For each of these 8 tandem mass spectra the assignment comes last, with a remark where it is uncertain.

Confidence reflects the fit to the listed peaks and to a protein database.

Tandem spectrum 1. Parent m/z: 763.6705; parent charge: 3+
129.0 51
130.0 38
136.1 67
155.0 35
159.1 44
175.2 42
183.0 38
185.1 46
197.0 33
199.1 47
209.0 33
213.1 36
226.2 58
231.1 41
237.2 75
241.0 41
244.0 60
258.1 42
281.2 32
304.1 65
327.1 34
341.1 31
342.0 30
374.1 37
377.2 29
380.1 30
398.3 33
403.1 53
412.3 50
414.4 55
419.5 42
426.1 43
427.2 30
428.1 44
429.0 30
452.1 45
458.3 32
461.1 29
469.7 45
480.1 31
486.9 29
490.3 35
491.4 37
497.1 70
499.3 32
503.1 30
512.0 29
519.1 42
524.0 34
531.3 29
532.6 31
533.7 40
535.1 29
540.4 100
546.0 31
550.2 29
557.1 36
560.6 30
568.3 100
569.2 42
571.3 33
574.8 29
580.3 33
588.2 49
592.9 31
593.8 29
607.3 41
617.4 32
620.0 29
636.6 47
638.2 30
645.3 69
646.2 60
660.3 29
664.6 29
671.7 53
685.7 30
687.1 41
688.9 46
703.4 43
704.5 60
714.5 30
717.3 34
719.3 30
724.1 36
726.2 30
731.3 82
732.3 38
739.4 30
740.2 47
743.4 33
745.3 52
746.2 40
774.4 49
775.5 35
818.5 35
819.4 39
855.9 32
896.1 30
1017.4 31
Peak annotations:
m/z 568.3: b6
m/z 645.3: y5
m/z 136.1: imm(Y)
m/z 304.1: y2
m/z 403.1: y3
m/z 129.0: a1
m/z 774.4: y6
m/z 175.2: y1
m/z 569.2: b6 M+1
m/z 327.1: b3
m/z 1017.4: y8
m/z 486.9: b10-98^2
Possible sequences:
1) RGLVAAYS[Phospho]GDSDNEEELVER [tentative, 50%]
2) RGLVAAYSGDS[Phospho]DNEEELVER [tentative, 50%]
Same sequence; the site is what is uncertain.
Protein: RNA-binding protein 5 (Rbm5, Q91YE7)
Position in protein: 614-633

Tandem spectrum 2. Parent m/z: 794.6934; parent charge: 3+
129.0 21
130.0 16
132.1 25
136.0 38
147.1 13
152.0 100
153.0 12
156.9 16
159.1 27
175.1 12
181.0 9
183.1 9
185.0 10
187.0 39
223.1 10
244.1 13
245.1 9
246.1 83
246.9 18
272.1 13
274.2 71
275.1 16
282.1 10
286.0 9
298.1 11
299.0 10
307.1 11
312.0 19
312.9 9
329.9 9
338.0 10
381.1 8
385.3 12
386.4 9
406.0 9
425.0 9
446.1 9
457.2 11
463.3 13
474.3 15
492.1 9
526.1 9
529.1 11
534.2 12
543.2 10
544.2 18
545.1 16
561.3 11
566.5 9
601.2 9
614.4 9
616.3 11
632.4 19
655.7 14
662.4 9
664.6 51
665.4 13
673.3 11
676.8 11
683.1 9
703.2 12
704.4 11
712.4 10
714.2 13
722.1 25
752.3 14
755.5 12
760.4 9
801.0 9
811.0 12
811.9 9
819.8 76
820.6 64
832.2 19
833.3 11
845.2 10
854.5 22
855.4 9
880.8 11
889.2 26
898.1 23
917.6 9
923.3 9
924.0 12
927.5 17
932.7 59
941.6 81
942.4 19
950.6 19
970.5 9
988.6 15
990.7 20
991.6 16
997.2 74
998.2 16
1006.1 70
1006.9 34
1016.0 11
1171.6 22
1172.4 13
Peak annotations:
m/z 246.1: a2
m/z 941.6: y18-98^2
m/z 819.8: y15^2
m/z 274.2: b2
m/z 1006.1: y19-98^2
m/z 664.6: y12^2
m/z 159.1: imm(W)
m/z 722.1: y13^2
m/z 1171.6: y11
m/z 990.7: y18^2
m/z 632.4: y6
m/z 927.5: y9-18
m/z 474.3: y4
m/z 1172.4: y11 M+1
m/z 175.1: y1
m/z 703.2: y7
m/z 561.3: y5
Possible sequences:
1) SWESSS[Phospho]PVDRPELEAASPTTR [good, 95%]
Monoisotopic mass: 2381.0536 Da
Cleavages seen: 11 of 20
Protein: Zinc finger C3HC-type protein 1 (Zc3hc1, Q80YV2)
Position in protein: 353-373

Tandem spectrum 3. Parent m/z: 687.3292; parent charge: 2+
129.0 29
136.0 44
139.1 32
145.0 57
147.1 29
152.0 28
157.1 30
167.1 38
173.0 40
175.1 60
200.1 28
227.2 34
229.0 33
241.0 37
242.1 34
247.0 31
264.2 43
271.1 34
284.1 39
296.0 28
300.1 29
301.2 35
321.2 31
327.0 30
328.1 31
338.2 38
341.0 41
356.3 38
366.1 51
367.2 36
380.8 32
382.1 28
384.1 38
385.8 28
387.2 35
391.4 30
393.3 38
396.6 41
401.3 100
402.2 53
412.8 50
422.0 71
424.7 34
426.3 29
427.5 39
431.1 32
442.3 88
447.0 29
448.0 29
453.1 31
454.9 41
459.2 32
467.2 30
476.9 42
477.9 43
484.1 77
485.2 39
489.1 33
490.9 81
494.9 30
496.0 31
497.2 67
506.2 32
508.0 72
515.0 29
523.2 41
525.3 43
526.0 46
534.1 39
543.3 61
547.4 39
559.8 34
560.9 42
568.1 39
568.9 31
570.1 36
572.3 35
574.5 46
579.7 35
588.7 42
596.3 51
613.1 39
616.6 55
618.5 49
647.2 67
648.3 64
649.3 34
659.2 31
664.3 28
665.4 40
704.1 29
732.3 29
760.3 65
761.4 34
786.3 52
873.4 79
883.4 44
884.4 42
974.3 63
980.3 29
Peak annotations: no ion series assigned
Possible sequences: no peptide assigned

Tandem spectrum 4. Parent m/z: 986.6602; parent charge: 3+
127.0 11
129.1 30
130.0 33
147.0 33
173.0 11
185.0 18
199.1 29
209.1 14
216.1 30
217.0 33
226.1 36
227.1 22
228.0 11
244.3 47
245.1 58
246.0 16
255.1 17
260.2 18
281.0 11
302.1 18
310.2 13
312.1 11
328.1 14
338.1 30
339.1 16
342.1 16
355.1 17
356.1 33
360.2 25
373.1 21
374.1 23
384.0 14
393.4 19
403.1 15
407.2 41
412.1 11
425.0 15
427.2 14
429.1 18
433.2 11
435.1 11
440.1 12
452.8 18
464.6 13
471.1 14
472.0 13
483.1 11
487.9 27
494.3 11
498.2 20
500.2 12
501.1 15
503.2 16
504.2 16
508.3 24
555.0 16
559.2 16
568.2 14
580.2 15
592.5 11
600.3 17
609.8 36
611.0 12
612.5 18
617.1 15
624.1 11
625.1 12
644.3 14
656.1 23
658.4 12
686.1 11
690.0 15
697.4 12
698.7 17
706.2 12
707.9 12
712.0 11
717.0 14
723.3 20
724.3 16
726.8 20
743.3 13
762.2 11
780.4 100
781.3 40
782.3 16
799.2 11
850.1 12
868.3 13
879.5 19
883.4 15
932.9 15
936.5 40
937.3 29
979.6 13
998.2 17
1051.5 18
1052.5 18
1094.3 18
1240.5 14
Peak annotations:
m/z 780.4: y7
m/z 407.2: y3
m/z 936.5: y9
m/z 781.3: y7 M+1
m/z 226.1: b2-18
m/z 356.1: b3-17
m/z 147.0: y1
m/z 129.1: y1-18
m/z 216.1: a2
m/z 937.3: y9 M+1
m/z 508.3: y4
m/z 373.1: b3
m/z 723.3: y6
m/z 879.5: y8
m/z 1051.5: y10
m/z 260.2: y2
m/z 355.1: b3-18
m/z 471.1: b4-17
Possible sequences:
1) NEEDS[Phospho]EGS[Phospho]S[Phospho]DEDEDEDGVGNTTFLK [firm, 99%]
Monoisotopic mass: 2956.9574 Da
Cleavages seen: 10 of 24
Protein: Eukaryotic translation initiation factor 3 subunit C (Eif3c, Q8R1B4)
Position in protein: 174-198

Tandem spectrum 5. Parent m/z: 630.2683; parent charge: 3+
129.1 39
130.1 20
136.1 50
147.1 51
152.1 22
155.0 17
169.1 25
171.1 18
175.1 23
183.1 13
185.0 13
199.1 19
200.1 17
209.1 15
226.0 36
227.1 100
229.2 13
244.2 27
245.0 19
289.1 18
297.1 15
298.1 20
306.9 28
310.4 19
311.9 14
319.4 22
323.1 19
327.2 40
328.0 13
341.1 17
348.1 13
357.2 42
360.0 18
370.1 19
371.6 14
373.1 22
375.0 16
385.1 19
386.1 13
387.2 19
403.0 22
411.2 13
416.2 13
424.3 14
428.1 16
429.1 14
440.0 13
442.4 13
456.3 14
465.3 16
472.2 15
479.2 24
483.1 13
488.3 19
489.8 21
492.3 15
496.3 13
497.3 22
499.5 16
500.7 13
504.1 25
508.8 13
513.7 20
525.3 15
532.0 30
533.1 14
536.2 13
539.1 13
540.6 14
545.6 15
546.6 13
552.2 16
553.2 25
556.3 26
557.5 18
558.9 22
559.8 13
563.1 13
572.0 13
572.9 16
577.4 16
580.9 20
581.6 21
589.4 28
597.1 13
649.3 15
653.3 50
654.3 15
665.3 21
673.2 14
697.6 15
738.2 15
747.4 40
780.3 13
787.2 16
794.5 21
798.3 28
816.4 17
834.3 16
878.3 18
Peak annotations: no ion series assigned
Possible sequences: no reliable match

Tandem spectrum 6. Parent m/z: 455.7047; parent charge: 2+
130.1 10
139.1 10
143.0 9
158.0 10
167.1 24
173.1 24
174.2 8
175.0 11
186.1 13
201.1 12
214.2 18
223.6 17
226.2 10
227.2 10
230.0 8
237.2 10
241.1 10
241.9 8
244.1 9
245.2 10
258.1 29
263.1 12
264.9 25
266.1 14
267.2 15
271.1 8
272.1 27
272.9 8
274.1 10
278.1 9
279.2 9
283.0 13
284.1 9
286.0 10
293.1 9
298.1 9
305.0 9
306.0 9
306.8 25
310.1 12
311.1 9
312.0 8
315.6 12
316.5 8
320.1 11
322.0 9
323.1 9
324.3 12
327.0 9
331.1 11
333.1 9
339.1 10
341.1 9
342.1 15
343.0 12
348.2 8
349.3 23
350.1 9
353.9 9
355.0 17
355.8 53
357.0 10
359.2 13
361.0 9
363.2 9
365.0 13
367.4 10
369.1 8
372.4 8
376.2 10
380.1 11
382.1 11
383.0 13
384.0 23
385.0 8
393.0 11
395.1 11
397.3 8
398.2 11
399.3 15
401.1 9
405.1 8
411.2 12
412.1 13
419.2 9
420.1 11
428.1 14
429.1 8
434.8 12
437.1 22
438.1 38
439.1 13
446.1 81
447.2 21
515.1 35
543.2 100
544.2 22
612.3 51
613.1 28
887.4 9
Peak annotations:
m/z 446.1: y4
m/z 355.8: y6^2
m/z 612.3: y6-98
m/z 515.1: y5-98
m/z 173.1: a2
m/z 349.3: y3
m/z 447.2: y4 M+1
m/z 201.1: b2
m/z 175.0: y1
m/z 298.1: b3
Possible sequences:
1) LSPS[Phospho]PSSR [fair, 75%]
2) LSPS[Phospho]SSPR [speculative, 5%]
3) anything else [speculative, 20%]

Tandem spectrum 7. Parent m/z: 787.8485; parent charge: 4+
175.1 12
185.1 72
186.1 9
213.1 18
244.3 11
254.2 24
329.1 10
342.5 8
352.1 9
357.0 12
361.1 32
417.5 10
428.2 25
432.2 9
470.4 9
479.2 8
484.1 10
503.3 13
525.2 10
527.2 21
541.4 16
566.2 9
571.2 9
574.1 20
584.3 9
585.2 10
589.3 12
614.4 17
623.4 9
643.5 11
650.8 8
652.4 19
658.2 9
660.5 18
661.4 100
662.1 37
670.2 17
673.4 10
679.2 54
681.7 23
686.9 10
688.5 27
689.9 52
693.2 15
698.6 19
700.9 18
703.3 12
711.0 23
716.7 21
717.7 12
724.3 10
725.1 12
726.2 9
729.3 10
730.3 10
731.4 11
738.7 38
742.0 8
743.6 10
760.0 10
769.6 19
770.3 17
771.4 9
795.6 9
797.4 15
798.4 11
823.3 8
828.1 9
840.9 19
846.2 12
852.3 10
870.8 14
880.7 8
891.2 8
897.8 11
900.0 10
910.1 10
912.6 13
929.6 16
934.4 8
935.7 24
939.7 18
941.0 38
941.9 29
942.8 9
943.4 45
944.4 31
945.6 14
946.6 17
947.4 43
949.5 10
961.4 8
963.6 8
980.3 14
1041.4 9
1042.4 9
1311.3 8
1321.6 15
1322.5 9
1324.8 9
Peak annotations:
m/z 185.1: a2
m/z 689.9: y21^3
m/z 943.4: y10-98
m/z 361.1: y3
m/z 213.1: b2
m/z 1321.6: y14-98
m/z 175.1: y1
m/z 585.2: y5
m/z 729.3: b16^2
m/z 1041.4: y10
m/z 1311.3: b29^2
Possible sequences:
1) LVPRPGSGSSSGSSNSGSQPGSHPGSQSGS[Phospho]GER [fair, 70%]
2) LVPRPGSGSSSGSSNSGSQPGSHPGSQS[Phospho]GSGER [speculative, 20%]
3) LVPRPGSGSSSGSSNSGSQPGSHPGS[Phospho]QSGSGER [speculative, 10%]
Same sequence; the site is what is uncertain.
Protein: Mitogen-activated protein kinase kinase kinase kinase 4 (Map4k4, P97820)
Position in protein: 662-694

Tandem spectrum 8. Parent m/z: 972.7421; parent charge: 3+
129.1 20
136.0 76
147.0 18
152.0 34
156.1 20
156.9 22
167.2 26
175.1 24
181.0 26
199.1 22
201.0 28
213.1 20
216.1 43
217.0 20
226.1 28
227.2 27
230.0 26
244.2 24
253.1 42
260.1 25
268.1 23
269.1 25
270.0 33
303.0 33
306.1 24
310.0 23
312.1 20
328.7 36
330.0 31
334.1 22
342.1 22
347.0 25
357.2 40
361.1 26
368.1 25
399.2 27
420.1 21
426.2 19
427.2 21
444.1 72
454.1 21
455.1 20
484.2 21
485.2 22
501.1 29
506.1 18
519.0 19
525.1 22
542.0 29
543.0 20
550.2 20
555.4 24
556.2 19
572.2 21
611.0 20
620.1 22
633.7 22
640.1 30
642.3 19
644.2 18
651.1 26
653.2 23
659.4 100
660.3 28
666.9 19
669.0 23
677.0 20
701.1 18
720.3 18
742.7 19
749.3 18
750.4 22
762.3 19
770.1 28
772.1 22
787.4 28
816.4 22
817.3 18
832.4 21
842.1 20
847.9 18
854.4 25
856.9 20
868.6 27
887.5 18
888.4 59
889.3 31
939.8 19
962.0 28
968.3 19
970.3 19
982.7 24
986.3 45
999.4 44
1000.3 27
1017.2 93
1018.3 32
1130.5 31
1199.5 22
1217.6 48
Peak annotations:
m/z 1017.2: y9-98
m/z 444.1: y4-98
m/z 888.4: y8-98
m/z 986.3: y8
m/z 216.1: b2
m/z 357.2: y3-98
m/z 303.0: b3
m/z 1018.3: y9-98 M+1
m/z 330.0: y6-98^2
m/z 889.3: y8-98 M+1
m/z 1130.5: y10-98
m/z 542.0: y4
m/z 501.1: b5-18
m/z 787.4: y7-98
m/z 175.1: y1
m/z 653.2: y5-17
m/z 1199.5: y22^2
m/z 156.9: y1-18
m/z 342.1: y2
m/z 572.2: y5-98
m/z 968.3: y8-18
m/z 762.3: b8
m/z 519.0: b5
Possible sequences:
1) SQSSEGVSSLSSS[Phospho]PSNSLETQSQSLS[Phospho]R [tentative, 50%]
2) SQSSEGVSSLSS[Phospho]SPSNSLETQSQSLS[Phospho]R [speculative, 10%]
3) SQSSEGVSS[Phospho]LSSSPSNSLETQSQSLS[Phospho]R [speculative, 10%]
4) SQSSEGVSSLS[Phospho]SSPSNSLETQSQSLS[Phospho]R [speculative, 10%]
5) anything else [speculative, 20%]
Same sequence; the site is what is uncertain.

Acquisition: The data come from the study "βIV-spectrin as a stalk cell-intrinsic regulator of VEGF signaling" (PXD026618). The biological material was derived from Mus musculus. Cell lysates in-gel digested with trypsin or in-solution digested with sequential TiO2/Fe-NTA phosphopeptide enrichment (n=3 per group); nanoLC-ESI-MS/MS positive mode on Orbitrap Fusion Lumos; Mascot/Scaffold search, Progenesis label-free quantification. The measurements were made on Orbitrap Fusion Lumos. Fragment tolerance: 0.5 m/z.